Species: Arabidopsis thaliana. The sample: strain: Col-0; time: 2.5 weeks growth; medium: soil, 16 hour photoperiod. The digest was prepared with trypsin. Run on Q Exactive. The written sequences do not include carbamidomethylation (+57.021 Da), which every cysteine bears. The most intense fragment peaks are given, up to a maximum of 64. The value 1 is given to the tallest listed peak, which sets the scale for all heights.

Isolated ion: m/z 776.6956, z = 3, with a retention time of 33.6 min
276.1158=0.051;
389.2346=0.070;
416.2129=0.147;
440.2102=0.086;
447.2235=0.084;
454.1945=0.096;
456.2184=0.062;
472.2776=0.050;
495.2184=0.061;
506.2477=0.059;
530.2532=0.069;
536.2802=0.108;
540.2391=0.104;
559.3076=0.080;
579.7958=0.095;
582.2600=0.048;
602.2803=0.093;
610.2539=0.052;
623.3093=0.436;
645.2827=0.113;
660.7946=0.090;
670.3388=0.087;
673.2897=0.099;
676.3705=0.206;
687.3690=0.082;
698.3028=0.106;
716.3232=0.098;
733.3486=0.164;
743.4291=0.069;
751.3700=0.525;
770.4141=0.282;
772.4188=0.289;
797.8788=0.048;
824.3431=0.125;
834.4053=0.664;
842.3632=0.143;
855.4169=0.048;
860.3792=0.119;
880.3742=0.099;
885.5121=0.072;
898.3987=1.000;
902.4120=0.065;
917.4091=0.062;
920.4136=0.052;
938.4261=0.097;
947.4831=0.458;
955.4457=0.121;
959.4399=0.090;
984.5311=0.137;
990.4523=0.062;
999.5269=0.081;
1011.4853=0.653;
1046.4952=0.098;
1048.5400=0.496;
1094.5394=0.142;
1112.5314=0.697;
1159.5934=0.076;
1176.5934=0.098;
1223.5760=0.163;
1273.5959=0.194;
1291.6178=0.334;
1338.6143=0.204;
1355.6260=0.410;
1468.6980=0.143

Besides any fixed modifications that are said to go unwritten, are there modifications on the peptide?
Yes, specifically oxidation on M15 and oxidation on M18.

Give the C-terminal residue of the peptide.
The residue is lysine (K).

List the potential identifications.
SSQINDAGSIDQTLM(+15.99)QSM(+15.99)ELK 0.99

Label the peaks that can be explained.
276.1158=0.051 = unassigned;
389.2346=0.070 = y3;
416.2129=0.147 = b4;
440.2102=0.086 = unassigned;
447.2235=0.084 = unassigned;
454.1945=0.096 = unassigned;
456.2184=0.062 = unassigned;
472.2776=0.050 = y4-CH4SO;
495.2184=0.061 = unassigned;
506.2477=0.059 = y8^2;
530.2532=0.069 = b5;
536.2802=0.108 = y4;
540.2391=0.104 = unassigned;
559.3076=0.080 = y5-CH4SO;
579.7958=0.095 = unassigned;
582.2600=0.048 = unassigned;
602.2803=0.093 = unassigned;
610.2539=0.052 = unassigned;
623.3093=0.436 = y5;
645.2827=0.113 = b6;
660.7946=0.090 = unassigned;
670.3388=0.087 = unassigned;
673.2897=0.099 = unassigned;
676.3705=0.206 = unassigned;
687.3690=0.082 = y6-CH4SO;
698.3028=0.106 = b7-H2O;
716.3232=0.098 = b7;
733.3486=0.164 = y6-H2O;
743.4291=0.069 = unassigned;
751.3700=0.525 = y6;
770.4141=0.282 = unassigned;
772.4188=0.289 = unassigned;
797.8788=0.048 = y14-H2O^2;
824.3431=0.125 = unassigned;
834.4053=0.664 = y7-CH4SO;
842.3632=0.143 = b9-H2O;
855.4169=0.048 = unassigned;
860.3792=0.119 = b9;
880.3742=0.099 = y7-H2O;
885.5121=0.072 = unassigned;
898.3987=1.000 = y7;
902.4120=0.065 = unassigned;
917.4091=0.062 = unassigned;
920.4136=0.052 = unassigned;
938.4261=0.097 = unassigned;
947.4831=0.458 = y8-CH4SO;
955.4457=0.121 = b10-H2O;
959.4399=0.090 = unassigned;
984.5311=0.137 = unassigned;
990.4523=0.062 = unassigned;
999.5269=0.081 = unassigned;
1011.4853=0.653 = y8;
1046.4952=0.098 = unassigned;
1048.5400=0.496 = y9-CH4SO;
1094.5394=0.142 = y9-H2O;
1112.5314=0.697 = y9;
1159.5934=0.076 = unassigned;
1176.5934=0.098 = y10-CH4SO;
1223.5760=0.163 = y10-NH3;
1273.5959=0.194 = unassigned;
1291.6178=0.334 = y11-CH4SO;
1338.6143=0.204 = y11-NH3;
1355.6260=0.410 = y11;
1468.6980=0.143 = y12